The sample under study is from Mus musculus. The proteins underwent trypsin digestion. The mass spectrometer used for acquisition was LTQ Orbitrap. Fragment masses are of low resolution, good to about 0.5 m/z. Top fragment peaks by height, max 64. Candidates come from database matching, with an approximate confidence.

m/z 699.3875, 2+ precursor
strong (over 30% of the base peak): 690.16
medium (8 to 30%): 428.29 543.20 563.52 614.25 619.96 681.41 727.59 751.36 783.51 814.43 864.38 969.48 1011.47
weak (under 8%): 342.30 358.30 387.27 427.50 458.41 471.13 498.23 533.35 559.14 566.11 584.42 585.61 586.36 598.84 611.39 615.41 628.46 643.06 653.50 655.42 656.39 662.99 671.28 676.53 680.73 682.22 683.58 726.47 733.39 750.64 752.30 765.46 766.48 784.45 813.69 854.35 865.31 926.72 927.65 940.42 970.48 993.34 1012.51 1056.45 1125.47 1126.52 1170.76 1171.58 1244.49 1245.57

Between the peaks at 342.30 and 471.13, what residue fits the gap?
The distance between the peaks is 128.83, which fits the residue mass of glutamate (E), 129.04.

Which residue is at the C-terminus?
Lysine (K)

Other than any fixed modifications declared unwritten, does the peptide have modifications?
Reportable modification: yes; a heavy SILAC label on K13.

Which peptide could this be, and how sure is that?
LLDELSPATAPHK[+6.0201] (confidence 0.99)

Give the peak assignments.
342.30: b3
387.27: y3
458.41: y4
471.13: b4
584.42: b5
585.61: b5 isotope
671.28: b6
690.16: p-H2O^2+
727.59: y7
814.43: y8
927.65: y9
940.42: b9
1011.47: b10
1012.51: b10 isotope
1056.45: y10
1171.58: y11

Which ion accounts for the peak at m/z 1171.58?
The annotation at m/z 1171.58 is y11, which stands for the last 11 residues (DELSPATAPHK), charge 1+.

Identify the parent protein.
Ferrochelatase, mitochondrial (Fech, P22315), residues 145 to 157.

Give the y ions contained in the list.
y3, y4, y7, y8, y9, y10 and y11.